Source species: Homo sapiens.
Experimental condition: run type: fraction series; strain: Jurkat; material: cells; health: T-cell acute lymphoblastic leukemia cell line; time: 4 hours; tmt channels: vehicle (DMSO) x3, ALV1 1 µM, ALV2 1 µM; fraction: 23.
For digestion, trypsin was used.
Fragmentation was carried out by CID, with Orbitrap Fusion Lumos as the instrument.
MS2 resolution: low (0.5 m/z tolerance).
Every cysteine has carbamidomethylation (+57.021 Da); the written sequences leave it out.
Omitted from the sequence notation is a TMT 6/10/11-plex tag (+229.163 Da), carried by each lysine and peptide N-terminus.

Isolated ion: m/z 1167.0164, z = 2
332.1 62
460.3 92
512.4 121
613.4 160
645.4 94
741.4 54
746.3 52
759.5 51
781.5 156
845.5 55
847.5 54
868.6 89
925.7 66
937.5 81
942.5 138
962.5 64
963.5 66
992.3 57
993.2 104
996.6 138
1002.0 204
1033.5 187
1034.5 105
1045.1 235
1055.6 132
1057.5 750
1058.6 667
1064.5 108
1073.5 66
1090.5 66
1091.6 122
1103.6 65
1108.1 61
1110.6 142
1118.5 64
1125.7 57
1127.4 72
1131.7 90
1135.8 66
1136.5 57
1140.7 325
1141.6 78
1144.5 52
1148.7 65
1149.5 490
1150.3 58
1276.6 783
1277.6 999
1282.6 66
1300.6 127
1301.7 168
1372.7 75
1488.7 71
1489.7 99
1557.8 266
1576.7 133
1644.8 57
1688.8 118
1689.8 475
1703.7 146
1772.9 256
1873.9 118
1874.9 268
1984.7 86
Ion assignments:
m/z 332.1: y3 +PTD
m/z 460.3: y4 +Q
m/z 645.4: y6 +GQ
m/z 845.5: y8 +SL
m/z 1057.5: y10 +PD
m/z 1300.6: y13 +GGE
m/z 746.3: b5
m/z 847.5: b6 +T
m/z 962.5: b7 +D
m/z 1033.5: b8 +A
m/z 1090.5: b9 +G
m/z 1276.6: b11 +GE
m/z 1488.7: b13 +PD
m/z 1688.8: b15 +SL
m/z 1873.9: b17 +GQ
m/z 741.4: y7-NH3
m/z 942.5: y9-H2O
m/z 1282.6: y13-H2O
m/z 1073.5: b9-NH3
m/z 1557.8: b14-H2O
m/z 1984.7: b18-NH3
m/z 1034.5: b8 13C
Suggested sequence: DGDTQTDAGGEPDSLGQQPTD, 0.99
PTMs: only the fixed ones
Protein match: 17S U2 SnRNP complex component HTATSF1 (HTATSF1, O43719)
Protein positions: 27-47
Species: Homo sapiens
Order taken from the database: D1-Q5, G10-E11, P12-D13, S14-L15, G16-Q17, P19-D21